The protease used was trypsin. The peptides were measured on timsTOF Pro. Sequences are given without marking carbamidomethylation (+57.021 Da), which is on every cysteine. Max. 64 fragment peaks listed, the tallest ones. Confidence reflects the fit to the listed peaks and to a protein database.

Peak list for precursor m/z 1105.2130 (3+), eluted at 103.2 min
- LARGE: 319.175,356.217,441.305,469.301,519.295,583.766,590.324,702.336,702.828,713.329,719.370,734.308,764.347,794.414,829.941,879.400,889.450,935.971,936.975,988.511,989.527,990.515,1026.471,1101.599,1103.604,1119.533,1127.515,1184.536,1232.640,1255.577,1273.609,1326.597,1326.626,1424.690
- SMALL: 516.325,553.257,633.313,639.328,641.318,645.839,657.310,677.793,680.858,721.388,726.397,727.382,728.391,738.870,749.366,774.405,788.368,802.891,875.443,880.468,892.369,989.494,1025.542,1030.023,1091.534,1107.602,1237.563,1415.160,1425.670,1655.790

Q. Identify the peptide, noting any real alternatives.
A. LLEIPCYVLMGANIATEVAAGTFCEATVGSR
ID confidence: secure, 99%

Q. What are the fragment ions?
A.
319.175  y3
356.217  b3
441.305  a4
469.301  b4
519.295  y5
583.766  y11-H2O^2+
590.324  y6
702.336  y7-NH3
719.370  y7
726.397  b6
764.347  int PCYVLM
879.400  y8
889.450  b7
988.511  b8
1026.471  y9
1101.599  b9
1127.515  y10
1184.536  y11
1232.640  b10
1237.563  y12-H2O
1255.577  y12
1326.597  y13
1425.670  y14
1655.790  y16